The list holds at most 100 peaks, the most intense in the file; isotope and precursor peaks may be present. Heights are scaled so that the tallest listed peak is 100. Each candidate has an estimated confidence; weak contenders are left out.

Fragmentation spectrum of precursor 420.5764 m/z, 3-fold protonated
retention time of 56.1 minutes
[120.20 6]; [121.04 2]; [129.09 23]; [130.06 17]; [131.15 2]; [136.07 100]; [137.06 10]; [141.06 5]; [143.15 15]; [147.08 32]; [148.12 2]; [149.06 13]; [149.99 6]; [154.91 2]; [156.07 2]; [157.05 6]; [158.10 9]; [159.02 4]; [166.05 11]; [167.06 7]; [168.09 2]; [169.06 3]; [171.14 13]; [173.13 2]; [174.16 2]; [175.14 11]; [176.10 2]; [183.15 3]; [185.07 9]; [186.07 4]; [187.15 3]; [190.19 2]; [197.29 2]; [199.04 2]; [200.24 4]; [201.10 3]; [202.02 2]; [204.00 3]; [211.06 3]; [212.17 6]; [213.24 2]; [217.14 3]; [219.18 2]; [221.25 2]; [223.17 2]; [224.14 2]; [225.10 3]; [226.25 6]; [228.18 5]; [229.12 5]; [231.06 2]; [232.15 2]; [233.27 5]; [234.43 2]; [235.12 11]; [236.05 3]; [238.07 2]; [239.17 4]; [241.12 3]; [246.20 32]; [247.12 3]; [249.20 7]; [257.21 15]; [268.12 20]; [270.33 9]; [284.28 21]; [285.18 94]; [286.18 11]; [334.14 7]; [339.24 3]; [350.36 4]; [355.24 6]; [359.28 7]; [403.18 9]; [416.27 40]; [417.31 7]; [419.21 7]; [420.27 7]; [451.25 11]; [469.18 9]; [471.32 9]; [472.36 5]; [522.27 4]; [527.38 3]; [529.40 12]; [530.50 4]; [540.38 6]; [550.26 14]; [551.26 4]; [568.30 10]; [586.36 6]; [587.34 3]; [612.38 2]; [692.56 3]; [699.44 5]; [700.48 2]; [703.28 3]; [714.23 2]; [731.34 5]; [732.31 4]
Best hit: FHPSVYLGIVK (confident)
Chemical formula: C62H94N14O14; Calculated monoisotopic mass: 1258.7074 Da; Error: -0.0 ppm; Intensity explained: 50%; Protein match: Glutamate dehydrogenase (MSMEI_5292, I7GFB9); Protein positions: 98-108; Protein's organism: Mycolicibacterium smegmatis; Order not fixed by the main ion series: F1-H2, P3-S4
Fragment ions:
mz,ion
129.09,y1-H2O
136.07,Y immonium
143.15,b2 2+
147.08,y1
235.12,b4 2+
246.20,y2
285.18,b2
359.28,y3
416.27,y4
417.31,y4 M+1
451.25,b8 2+ or b4-H2O
469.18,b4
529.40,y5
530.50,y5 M+1
550.26,b5-H2O
551.26,b5-H2O M+1
568.30,b5
731.34,b6

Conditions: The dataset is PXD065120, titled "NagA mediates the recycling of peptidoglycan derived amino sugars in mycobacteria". Biological source: Mycolicibacterium smegmatis. Recorded for this sample: material: whole cells; medium: Middlebrook 7H9; time: mid-exponential phase (OD600 0.8); genotype: nagA deletion mutant. Digestion enzyme: trypsin. Tandem mass spectra were obtained on Orbitrap Fusion. Fragment tolerance: 0.5 m/z.